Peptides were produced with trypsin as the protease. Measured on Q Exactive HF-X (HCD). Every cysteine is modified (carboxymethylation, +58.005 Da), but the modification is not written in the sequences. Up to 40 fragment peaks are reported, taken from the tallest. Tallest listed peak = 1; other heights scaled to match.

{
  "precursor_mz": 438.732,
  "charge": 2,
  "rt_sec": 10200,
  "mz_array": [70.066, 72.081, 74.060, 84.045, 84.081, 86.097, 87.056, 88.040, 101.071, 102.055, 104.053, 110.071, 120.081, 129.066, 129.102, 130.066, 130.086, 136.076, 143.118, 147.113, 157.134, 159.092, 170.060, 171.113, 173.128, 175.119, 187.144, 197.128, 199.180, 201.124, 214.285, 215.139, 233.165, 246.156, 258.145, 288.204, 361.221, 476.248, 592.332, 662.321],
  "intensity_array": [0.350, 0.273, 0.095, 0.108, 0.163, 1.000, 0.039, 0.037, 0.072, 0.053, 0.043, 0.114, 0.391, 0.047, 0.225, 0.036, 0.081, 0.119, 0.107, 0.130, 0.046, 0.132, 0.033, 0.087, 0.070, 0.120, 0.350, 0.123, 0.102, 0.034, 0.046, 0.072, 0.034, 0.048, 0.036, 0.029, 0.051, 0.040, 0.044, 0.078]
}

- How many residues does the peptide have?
  The peptide has 7 residues.

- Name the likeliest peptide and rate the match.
  TLWDSVR
Confidence: good

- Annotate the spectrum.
  86.097,Imm-L/I
187.144,a(2)
72.081,Imm-V
159.092,Imm-W
197.128,b(2)-18
175.119,y(1)
74.060,a(1)
662.321,y(5)
215.139,b(2)
361.221,y(3)
476.248,y(4)
88.040,Imm-D

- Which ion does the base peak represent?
  The peak at m/z 86.097 is Imm-L/I: the immonium ion of leucine or isoleucine.

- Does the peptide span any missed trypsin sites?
  None were missed.

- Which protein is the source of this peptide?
  Discs large MAGUK scaffold protein 2 (DLG2, F7III8, Callithrix jacchus), residues 72 to 78 (shared; other genes: 1).